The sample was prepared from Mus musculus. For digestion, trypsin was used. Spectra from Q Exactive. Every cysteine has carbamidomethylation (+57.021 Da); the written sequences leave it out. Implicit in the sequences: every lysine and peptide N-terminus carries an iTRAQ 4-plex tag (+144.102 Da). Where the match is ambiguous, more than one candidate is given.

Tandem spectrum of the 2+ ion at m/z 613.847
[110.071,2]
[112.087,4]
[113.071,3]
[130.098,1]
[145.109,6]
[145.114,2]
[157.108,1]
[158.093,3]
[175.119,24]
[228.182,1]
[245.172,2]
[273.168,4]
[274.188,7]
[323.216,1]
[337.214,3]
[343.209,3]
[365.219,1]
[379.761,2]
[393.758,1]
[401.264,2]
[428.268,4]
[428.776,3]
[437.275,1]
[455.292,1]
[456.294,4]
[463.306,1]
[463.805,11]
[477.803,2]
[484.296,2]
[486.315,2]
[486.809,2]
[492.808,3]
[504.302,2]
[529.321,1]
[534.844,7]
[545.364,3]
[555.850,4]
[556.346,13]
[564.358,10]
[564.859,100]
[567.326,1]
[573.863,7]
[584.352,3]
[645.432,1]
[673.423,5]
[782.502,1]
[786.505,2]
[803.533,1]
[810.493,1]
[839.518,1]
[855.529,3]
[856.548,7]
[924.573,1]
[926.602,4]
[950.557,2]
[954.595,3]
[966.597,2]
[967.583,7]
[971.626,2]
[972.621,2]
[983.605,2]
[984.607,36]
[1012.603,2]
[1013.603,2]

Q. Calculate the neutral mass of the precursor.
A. The value is 1225.679 Da, the product of (m/z − 1.00728) and 2.

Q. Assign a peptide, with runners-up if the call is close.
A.
1) QKQIS[Phospho]VR, 0.99

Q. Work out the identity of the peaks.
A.
- imm(R-NH3), 112.087
- intact tag, 145.109
- y1-H2O, 157.108
- y1-NH3, 158.093
- y1, 175.119
- a1, 245.172
- b1, 273.168
- y2, 274.188
- y3-H3PO4, 343.209
- b4++, 393.758
- internal KQ, 401.264
- b5-H3PO4++, 428.268
- y6-H3PO4++, 428.776
- y4-H3PO4, 456.294
- b6-H3PO4++, 477.803
- b2, 545.364
- prec-H3PO4++, 564.859
- y5-H3PO4, 584.352
- a3, 645.432
- b3, 673.423
- b4, 786.505
- b5-H3PO4, 855.529
- y6-H3PO4, 856.548
- b6-H3PO4, 954.595

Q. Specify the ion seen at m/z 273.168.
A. m/z 273.168 = b1; the first residue (Q), charge 1+.

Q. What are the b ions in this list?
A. b1, b2, b3 and b4.